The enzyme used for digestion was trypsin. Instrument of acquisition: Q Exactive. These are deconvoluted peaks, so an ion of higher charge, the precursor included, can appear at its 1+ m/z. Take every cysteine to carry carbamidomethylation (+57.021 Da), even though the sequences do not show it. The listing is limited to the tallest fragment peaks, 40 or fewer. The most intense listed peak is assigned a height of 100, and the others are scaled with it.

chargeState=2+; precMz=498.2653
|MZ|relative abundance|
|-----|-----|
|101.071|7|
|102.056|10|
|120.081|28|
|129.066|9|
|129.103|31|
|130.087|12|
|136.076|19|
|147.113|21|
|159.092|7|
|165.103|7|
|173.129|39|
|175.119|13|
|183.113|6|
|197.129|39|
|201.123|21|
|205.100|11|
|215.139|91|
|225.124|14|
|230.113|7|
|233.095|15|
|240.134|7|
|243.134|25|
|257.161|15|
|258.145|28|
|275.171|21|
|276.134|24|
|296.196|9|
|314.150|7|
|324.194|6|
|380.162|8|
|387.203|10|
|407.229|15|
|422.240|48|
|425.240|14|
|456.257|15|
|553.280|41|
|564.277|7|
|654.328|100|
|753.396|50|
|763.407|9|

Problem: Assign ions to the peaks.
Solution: y1 +K (147.113); y2 +Q (275.171); y3 +F (422.240); y4 +M (553.280); y5 +T (654.328); y6 +V (753.396); b2 +EL (243.134); y1-H2O (129.103); y1-NH3 (130.087); y2-H2O (257.161); y2-NH3 (258.145); b2-H2O (225.124); b3-H2O (324.194); b4-H2O (425.240); a1 (102.056); a2 (215.139); internal VT-CO (173.129); internal VT-H2O (183.113); internal VT (201.123); internal TM-CO (205.100); internal TM (233.095); internal FQ (276.134); internal TMF (380.162); imm Q (101.071); imm F (120.081)

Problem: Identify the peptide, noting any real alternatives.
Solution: {"ELVTMFQK": "confident"}